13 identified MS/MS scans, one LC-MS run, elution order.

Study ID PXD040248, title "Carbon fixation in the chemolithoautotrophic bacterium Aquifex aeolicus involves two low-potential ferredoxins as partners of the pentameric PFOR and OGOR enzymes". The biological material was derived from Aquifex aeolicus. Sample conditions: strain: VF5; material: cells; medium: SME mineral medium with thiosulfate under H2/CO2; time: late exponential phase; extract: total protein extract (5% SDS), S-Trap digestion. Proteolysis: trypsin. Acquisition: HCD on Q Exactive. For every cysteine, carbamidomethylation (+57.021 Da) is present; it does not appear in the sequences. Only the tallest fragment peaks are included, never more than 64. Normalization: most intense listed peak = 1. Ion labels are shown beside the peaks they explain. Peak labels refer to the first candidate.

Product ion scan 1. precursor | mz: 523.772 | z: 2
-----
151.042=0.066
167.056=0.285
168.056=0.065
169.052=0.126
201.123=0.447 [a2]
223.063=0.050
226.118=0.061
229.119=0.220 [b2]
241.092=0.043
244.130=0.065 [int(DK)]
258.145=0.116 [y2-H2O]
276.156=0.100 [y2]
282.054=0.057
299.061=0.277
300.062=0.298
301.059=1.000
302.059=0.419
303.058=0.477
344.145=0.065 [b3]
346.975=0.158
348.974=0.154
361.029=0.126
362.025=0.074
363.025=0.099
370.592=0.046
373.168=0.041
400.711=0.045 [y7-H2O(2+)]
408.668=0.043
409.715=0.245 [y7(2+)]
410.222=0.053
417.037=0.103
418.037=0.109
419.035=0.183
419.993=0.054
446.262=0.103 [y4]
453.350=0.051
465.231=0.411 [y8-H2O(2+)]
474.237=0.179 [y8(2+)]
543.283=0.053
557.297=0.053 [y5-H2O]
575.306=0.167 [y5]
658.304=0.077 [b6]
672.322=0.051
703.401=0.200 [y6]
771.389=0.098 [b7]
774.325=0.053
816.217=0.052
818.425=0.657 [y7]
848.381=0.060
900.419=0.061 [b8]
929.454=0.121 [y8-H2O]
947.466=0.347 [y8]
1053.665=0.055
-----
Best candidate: VEDKEGIEK
Probability correct: 0.99
Precursor neutral mass: 1045.529 Da; Stretches of unproven order: none

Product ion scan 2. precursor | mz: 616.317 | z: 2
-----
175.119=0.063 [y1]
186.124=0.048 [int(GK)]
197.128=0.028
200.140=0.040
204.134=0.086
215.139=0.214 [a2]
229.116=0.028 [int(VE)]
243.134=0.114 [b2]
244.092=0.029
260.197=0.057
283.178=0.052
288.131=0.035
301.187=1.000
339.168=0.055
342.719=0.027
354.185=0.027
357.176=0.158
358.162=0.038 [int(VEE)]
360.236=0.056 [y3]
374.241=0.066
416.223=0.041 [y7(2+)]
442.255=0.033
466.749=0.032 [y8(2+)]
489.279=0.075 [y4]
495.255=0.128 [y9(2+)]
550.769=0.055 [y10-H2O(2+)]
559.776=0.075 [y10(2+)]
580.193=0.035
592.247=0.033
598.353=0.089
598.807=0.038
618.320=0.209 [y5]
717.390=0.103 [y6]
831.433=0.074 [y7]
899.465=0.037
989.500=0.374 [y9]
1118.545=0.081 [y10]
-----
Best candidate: LEGTNVEEGKR
Probability correct: 0.99
Precursor neutral mass: 1230.619 Da; Stretches of unproven order: G9-K10

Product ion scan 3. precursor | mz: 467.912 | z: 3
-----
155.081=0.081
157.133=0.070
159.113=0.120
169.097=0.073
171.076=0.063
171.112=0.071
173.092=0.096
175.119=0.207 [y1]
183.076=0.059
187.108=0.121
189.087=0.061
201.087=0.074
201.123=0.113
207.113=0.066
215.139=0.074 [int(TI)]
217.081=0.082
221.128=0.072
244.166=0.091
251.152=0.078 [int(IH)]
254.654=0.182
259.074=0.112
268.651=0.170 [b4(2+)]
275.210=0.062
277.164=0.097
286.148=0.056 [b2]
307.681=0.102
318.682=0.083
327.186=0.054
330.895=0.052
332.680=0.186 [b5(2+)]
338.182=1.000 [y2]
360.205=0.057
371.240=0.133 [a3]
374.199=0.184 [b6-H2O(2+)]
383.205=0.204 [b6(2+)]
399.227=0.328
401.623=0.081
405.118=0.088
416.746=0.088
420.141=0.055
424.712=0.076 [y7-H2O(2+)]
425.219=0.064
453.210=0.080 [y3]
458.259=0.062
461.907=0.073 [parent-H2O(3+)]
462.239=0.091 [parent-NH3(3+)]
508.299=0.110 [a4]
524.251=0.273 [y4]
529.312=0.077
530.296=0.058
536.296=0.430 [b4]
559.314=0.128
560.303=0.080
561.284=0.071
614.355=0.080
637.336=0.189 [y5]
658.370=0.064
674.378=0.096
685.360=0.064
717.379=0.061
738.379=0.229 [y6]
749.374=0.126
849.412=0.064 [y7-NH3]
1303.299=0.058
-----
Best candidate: REIHQTIADYR
Probability correct: 0.99
Precursor neutral mass: 1400.714 Da; Stretches of unproven order: R1-E2, I3-H4

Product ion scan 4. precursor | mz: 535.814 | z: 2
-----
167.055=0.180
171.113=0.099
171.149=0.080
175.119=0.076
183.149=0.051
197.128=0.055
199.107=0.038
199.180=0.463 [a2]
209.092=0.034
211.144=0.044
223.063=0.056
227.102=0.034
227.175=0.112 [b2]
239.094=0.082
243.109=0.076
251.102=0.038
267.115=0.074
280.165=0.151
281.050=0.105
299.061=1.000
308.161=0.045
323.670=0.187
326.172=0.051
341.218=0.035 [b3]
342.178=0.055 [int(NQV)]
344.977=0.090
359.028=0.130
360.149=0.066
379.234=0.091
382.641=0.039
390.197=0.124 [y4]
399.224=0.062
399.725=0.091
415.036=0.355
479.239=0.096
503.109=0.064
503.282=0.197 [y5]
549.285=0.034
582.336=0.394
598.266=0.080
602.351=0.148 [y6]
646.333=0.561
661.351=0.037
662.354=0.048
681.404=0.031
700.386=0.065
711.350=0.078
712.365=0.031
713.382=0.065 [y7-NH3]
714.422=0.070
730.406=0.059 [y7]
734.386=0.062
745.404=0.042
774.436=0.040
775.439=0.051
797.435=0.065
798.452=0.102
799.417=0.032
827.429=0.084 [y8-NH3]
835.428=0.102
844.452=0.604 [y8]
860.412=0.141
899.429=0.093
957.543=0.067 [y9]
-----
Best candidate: LINQVLGGEK
Probability correct: 0.99
Precursor neutral mass: 1069.613 Da; Stretches of unproven order: G7-K10

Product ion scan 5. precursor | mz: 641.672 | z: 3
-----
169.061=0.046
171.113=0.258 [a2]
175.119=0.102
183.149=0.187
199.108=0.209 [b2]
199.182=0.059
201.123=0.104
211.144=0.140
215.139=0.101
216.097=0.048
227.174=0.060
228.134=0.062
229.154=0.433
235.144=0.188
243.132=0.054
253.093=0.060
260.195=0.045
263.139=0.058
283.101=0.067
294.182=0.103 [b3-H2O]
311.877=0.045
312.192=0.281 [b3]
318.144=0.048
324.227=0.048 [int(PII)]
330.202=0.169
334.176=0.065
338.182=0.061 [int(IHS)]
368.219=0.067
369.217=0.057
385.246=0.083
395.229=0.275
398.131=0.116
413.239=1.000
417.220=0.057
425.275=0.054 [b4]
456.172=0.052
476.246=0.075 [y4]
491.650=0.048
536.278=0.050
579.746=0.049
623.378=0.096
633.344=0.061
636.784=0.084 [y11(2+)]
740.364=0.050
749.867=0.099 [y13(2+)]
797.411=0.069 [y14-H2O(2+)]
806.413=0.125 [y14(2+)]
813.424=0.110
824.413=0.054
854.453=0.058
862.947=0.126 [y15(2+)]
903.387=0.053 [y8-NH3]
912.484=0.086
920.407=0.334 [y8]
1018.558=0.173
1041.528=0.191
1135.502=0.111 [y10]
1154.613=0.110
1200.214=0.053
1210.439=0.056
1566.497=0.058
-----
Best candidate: TPIILIHSQPTMDSQNK
Probability correct: 0.90
Precursor neutral mass: 1921.994 Da; Stretches of unproven order: T1-P2, S8-Q9, P10-D13, S14-K17

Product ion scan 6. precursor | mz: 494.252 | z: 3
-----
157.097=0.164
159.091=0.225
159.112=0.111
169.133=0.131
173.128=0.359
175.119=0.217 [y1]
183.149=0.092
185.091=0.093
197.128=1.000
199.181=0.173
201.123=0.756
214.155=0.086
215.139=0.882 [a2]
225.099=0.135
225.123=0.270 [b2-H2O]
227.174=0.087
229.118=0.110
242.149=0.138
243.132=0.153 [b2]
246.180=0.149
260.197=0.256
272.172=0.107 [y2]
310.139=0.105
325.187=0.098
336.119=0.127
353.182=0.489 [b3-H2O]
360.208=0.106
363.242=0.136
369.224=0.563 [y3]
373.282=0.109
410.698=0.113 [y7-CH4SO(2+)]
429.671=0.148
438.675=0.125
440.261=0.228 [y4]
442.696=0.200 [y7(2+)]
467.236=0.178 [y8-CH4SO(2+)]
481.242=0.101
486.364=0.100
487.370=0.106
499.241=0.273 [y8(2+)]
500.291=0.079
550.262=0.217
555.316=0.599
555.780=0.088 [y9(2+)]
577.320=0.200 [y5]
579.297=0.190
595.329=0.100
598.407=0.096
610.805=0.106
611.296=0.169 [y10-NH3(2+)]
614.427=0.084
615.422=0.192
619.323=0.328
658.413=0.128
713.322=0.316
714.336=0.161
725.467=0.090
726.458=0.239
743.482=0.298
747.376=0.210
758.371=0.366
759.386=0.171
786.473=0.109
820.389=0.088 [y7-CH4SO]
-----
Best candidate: EIQILCM(ox)HAPPR
Probability correct: 0.99
Precursor neutral mass: 1479.734 Da; Stretches of unproven order: E1-I2, C6-M7

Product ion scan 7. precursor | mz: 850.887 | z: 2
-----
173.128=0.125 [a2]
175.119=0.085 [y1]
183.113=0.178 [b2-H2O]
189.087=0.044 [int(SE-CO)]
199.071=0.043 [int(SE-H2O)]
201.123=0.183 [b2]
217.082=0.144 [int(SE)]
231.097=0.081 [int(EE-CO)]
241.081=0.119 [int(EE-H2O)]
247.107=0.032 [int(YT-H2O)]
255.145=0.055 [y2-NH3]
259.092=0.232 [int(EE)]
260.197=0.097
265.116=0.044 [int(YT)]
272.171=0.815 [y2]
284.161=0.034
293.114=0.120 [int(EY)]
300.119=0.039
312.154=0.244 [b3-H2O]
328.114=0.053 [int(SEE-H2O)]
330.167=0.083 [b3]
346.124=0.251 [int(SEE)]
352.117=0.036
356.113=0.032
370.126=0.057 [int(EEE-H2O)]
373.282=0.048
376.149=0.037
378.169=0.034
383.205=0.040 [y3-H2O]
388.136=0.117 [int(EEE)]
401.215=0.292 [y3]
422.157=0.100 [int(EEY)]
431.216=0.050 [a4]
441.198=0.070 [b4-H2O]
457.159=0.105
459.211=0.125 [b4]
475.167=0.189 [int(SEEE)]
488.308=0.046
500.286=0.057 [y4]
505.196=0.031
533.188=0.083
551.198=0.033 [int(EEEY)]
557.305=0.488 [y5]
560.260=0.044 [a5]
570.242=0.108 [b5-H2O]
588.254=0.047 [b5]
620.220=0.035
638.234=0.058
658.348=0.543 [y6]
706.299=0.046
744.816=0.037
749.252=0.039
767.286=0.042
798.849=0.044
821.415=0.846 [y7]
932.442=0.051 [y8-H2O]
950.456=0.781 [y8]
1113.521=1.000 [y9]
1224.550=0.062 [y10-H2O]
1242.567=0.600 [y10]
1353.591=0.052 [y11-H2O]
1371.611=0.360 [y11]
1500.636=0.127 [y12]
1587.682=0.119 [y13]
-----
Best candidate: LSEEEYEYTGVEPR
Probability correct: 0.99
Precursor neutral mass: 1699.759 Da; Stretches of unproven order: none

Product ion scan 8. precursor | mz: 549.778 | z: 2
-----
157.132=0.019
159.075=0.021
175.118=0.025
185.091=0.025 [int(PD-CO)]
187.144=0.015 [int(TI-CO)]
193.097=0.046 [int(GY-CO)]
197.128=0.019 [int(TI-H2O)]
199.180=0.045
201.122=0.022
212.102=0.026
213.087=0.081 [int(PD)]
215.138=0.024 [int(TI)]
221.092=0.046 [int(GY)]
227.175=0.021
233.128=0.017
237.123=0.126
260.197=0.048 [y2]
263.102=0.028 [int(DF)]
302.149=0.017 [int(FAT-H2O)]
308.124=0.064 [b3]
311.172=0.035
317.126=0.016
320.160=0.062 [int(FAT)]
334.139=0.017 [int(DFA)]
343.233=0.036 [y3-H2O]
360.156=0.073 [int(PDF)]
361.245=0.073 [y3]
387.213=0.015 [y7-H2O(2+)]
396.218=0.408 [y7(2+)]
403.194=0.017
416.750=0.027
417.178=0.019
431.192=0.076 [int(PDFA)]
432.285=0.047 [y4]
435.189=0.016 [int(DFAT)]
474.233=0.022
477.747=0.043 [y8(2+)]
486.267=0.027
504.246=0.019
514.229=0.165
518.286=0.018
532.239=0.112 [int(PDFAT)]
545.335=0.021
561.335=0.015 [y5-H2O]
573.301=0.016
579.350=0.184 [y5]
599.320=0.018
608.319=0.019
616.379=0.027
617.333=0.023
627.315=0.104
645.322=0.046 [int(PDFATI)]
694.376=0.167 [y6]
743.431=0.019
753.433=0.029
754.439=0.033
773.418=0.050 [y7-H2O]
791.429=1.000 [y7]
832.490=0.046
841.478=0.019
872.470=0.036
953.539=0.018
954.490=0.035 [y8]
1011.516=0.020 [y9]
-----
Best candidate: SGYPDFATIK
Probability correct: 0.99
Precursor neutral mass: 1097.541 Da; Stretches of unproven order: I9-K10

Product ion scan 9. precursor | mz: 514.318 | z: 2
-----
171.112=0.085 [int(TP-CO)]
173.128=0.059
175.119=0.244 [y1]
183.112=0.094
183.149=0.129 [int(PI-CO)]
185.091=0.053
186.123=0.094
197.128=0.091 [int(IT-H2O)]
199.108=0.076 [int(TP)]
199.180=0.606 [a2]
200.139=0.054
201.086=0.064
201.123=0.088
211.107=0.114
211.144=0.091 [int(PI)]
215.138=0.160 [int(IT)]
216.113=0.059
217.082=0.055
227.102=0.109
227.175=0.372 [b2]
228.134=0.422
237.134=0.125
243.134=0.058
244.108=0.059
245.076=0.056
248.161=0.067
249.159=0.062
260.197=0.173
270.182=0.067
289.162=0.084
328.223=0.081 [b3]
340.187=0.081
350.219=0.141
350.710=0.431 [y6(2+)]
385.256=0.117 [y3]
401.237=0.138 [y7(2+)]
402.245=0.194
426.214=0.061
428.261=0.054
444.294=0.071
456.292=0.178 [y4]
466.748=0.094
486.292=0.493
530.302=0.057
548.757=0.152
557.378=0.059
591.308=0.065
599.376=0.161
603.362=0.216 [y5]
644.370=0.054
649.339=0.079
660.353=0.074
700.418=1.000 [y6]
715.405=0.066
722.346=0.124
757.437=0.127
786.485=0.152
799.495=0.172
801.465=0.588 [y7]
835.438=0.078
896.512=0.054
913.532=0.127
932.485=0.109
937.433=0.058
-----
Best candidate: IITPFAPIR
Probability correct: 0.99
Precursor neutral mass: 1026.621 Da; Stretches of unproven order: P7-I8

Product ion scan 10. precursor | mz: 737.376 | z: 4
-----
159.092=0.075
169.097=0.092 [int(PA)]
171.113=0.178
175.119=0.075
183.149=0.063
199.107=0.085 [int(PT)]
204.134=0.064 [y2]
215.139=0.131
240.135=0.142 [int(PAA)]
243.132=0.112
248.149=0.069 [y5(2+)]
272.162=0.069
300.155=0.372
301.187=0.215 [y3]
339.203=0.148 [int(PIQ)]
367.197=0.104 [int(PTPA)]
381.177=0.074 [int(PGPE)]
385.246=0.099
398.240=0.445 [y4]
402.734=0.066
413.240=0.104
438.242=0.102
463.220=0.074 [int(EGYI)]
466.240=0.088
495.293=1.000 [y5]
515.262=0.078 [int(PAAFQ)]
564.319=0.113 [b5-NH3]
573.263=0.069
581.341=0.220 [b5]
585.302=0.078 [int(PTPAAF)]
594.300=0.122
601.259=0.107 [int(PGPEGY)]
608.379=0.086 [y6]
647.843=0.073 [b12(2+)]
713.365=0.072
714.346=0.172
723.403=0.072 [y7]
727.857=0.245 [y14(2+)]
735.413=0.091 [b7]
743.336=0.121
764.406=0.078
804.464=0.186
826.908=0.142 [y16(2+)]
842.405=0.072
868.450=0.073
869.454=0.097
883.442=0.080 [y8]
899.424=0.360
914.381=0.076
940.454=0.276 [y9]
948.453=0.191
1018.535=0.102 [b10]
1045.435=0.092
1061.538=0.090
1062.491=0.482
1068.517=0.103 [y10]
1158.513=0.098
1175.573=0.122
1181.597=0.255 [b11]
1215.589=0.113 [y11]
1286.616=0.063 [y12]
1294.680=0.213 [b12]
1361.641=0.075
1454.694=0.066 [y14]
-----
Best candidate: KNPIQPGPEGYIPTPAAFQGCDLPPPGK
Probability correct: 0.99
Precursor neutral mass: 2945.475 Da; Stretches of unproven order: K1-Q5, P6-G7, P8-G10, P13-T14, P15-A16, G27-K28
Likely co-fragmented peptide: IGEIYGVEFEYR [z=2] - 171.113 [b2]; 175.119 [y1]; 300.155 [b3]; 413.240 [b4]; 743.336 [y5]; 842.405 [y6]; 899.424 [y7]; 1062.491 [y8]; 1175.573 [y9]; 1361.641 [y11]

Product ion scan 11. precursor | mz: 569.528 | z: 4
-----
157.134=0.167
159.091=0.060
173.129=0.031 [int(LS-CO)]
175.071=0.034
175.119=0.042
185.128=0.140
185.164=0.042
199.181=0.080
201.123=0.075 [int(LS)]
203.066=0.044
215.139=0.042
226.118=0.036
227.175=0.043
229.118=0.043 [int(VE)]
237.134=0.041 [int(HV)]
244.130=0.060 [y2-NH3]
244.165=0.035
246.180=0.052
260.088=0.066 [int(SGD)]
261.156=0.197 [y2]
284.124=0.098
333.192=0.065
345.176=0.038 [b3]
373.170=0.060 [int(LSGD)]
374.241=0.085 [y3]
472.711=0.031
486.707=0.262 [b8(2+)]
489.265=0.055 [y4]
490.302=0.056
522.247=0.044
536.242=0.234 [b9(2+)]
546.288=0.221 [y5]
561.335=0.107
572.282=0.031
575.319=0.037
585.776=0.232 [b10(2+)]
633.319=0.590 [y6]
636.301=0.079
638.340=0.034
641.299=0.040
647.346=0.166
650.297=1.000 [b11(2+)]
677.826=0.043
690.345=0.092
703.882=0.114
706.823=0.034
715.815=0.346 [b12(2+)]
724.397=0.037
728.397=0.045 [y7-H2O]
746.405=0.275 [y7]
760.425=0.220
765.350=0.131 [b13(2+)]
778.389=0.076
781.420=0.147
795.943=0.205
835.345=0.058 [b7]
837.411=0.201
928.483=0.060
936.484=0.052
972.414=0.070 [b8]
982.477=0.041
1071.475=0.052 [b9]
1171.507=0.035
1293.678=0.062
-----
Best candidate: KTDEETMHVVEMVLSGDINK
Probability correct: 0.99
Precursor neutral mass: 2274.083 Da; Stretches of unproven order: K1-D3, E4-M7, N19-K20
Likely co-fragmented peptide: DSVFDIEWK [z=2] - 203.066 [b2]; 333.192 [y2]; 575.319 [y4]; 690.345 [y5]; 837.411 [y6]; 936.484 [y7]

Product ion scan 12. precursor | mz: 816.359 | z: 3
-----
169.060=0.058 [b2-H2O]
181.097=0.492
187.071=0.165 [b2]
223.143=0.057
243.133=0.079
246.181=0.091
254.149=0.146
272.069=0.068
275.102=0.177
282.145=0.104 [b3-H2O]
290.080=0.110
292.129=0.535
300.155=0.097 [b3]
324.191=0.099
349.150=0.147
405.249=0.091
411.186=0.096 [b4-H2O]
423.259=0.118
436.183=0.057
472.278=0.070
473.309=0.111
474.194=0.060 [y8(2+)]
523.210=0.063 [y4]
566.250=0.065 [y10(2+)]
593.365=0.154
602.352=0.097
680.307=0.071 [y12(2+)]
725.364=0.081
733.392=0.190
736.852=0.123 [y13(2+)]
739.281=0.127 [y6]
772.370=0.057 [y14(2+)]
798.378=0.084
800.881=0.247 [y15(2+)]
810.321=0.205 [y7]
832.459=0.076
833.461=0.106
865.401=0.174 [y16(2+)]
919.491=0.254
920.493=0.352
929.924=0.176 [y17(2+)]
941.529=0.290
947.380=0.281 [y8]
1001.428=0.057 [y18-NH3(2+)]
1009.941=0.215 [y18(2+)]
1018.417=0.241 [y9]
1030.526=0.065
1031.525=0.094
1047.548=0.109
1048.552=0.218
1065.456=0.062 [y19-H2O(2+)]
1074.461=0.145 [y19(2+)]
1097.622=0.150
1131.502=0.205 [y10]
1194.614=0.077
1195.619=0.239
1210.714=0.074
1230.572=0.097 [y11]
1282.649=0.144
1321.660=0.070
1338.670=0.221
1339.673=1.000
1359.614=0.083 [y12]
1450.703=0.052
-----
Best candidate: EGIECEEGALEVLAHASEGCMR
Probability correct: 0.99
Precursor neutral mass: 2446.055 Da; Stretches of unproven order: E1-G2, S17-E18, G19-R22
Likely co-fragmented peptide: YQGSFQSVMENLVK [z=2] - 246.181 [y2]; 292.129 [b2]; 349.150 [b3]; 436.183 [b4]; 473.309 [y4]; 602.352 [y5]; 733.392 [y6]; 832.459 [y7]; 919.491 [y8]; 1047.548 [y9]; 1194.614 [y10]; 1338.670 [y12]

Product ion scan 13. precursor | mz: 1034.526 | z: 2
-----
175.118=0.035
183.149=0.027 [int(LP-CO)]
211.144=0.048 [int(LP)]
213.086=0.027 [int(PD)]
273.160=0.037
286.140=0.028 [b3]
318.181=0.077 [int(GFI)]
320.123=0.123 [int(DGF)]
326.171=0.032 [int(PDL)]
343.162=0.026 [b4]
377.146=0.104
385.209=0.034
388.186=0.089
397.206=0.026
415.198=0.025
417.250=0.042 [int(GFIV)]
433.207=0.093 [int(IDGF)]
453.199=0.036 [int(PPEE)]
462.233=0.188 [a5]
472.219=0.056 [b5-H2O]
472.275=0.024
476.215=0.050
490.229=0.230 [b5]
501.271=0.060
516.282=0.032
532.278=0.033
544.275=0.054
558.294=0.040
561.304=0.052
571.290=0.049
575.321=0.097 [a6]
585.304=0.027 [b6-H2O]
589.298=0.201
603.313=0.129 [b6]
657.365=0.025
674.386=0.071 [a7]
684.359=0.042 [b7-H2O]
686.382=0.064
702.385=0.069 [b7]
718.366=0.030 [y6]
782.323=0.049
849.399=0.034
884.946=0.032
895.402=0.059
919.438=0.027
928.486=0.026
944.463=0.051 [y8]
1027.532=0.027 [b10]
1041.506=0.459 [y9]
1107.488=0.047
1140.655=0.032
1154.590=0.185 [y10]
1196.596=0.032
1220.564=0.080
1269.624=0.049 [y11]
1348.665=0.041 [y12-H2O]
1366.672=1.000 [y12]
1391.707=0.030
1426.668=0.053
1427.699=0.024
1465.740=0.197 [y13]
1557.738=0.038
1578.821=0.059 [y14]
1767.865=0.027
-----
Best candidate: GIDGFIVPDLPPEEAEELK
Probability correct: 0.99
Precursor neutral mass: 2067.037 Da; Stretches of unproven order: G1-D3, P12-E13, E14-K19